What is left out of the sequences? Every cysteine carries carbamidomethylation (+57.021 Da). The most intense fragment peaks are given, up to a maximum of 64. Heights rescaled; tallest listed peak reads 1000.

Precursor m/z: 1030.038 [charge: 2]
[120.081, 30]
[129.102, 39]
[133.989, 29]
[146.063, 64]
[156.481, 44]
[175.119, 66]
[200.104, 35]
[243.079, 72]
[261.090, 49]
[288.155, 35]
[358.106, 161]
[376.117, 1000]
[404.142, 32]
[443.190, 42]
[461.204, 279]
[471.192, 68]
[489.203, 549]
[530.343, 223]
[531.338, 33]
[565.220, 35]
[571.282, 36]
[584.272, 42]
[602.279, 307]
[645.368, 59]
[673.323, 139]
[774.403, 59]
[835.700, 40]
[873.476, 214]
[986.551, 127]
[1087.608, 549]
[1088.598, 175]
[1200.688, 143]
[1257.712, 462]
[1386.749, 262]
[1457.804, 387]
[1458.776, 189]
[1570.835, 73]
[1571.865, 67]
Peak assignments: 175.119: y1 +R, 530.343: y4 +INK, 645.368: y5 +D, 774.403: y6 +E, 873.476: y7 +V, 986.551: y8 +I, 1087.608: y9 +T, 1200.688: y10 +I, 1257.712: y11 +G, 1386.749: y12 +E, 1457.804: y13 +A, 261.090: b2 +[Acetyl]-MS, 376.117: b3 +D, 489.203: b4 +I, 602.279: b5 +L, 673.323: b6 +A, 243.079: b2-H2O, 358.106: b3-H2O, 471.192: b4-H2O, 584.272: b5-H2O, 146.063: a1, 461.204: a4
First choice: [Acetyl]-MSDILAEGITIVEDINKR, probable
Calculated monoisotopic mass: 2058.0667 Da; Cleavages seen: 14 of 17; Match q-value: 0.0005; Protein: Syntaxin-binding protein 2 (STXBP2, Q15833); Residues: 47-64; Organism: Homo sapiens; Measured neutral mass: 2058.061 Da; Stretches of unproven order: M1-S2, I15-K17

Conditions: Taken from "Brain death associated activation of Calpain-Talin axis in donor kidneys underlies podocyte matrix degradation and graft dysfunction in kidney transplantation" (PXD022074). Taxonomy: Homo sapiens. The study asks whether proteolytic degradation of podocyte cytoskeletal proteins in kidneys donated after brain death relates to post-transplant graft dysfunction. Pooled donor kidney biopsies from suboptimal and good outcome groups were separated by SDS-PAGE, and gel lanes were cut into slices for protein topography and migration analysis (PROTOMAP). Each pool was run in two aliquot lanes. Recorded for this sample: run type: fraction series; material: kidney cortex biopsy, pooled; fraction: gel slice 11. The proteins were cleaved with trypsin. Acquired on Q Exactive HF.